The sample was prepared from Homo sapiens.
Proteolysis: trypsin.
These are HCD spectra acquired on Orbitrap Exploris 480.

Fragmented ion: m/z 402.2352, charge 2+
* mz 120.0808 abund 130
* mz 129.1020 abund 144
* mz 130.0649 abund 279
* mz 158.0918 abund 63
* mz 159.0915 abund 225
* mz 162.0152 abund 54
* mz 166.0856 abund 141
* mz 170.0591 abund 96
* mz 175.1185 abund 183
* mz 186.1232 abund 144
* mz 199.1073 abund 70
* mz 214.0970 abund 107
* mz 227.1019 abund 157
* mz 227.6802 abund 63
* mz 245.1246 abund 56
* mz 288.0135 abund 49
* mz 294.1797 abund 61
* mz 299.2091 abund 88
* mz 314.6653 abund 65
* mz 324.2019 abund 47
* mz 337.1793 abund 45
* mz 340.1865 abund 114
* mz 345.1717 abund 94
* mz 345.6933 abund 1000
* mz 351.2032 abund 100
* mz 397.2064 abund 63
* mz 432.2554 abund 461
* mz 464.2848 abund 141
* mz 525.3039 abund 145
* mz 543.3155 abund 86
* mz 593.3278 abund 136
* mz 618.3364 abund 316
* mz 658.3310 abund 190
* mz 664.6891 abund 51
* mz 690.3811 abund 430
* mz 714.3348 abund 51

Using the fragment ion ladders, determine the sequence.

The 2+ precursor ion, m/z 402.2352, has neutral mass 802.456 Da.

The y ladder begins at 19.018 (water plus a proton) and is read from the C-terminus:
y1 166.0856: +147.0678 = F
y2 294.1797: +128.0941 = K
y3 351.2032: +57.0235 = G
y4 464.2848: +113.0816 = L/I
y5 593.3278: +129.0430 = E
y6 690.3811: +97.0533 = P
Between the last y ion and the whole peptide (MH+): 113.08 = L/I

The spectrum is assigned to IPEIGKF, calculated mass 802.459 Da. The mass differences alone cannot distinguish L from I.

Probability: 0.99
Explained peaks: 120.08 imm F; 166.09 y1; 186.12 int GK; 199.11 int PE-CO; 227.10 int PE; 294.18 y2; 299.21 int IGK; 337.18 y6-NH3^2; 340.19 b3; 345.69 y6^2; 351.20 y3; 397.21 int PEIG; 464.28 y4; 525.30 int PEIGK; 593.33 y5; 690.38 y6